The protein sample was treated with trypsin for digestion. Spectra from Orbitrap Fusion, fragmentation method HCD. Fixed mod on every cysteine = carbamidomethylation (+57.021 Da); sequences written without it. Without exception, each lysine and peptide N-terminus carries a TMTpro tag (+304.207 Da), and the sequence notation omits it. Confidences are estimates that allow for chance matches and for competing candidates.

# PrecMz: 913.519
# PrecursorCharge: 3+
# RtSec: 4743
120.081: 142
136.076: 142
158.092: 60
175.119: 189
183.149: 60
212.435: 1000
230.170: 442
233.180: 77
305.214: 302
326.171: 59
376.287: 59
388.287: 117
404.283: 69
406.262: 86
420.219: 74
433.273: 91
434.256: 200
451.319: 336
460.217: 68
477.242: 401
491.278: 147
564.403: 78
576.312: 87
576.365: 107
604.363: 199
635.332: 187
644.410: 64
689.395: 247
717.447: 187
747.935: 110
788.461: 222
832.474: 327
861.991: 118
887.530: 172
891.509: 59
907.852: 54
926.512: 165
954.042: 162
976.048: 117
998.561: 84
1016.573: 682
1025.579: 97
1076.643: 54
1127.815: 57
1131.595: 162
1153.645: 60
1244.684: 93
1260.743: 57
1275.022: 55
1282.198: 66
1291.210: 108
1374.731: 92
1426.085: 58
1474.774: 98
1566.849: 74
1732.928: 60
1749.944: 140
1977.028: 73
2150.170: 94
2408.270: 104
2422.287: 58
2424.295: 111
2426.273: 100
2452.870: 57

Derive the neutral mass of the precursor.
The value is 2737.535 Da, the product of (m/z − 1.00728) and 3.

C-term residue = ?
R, arginine.

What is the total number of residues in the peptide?
20 residues in total.

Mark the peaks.
y10 1016.573
y5 477.242
b5 832.474
cleaved tag 305.214
y7 689.395
y8 788.461
b1 434.256
b3 604.363
y1 175.119
b4 717.447
y9 887.530
b11++ 926.512
y15++ 954.042
y11 1131.595
b2 491.278
b10++ 861.991
b12++ 976.048
b8++ 747.935
a3 576.365
y14 1474.774
b13++ 1025.579
y12 1244.684
y6 576.312
a1 406.262
y10-H2O 998.561
y4 420.219
y5-NH3 460.217
y1-NH3 158.092
p-NH3+++ 907.852

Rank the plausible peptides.
EGLLDKTEIDEVVLVGGSTR
Certainty: high, 99%

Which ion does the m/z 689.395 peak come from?
The identity of the m/z 689.395 peak is y7: the last 7 residues (LVGGSTR), charge 1+.

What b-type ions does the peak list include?
b1, b2, b3, b4, b5, b8, b10, b11, b12 and b13.

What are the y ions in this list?
y1, y4, y5, y6, y7, y8, y9, y10, y11, y12, y14 and y15.

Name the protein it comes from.
Heat shock 70 kDa protein 13 (Hspa13, O35162), residues 391 to 410.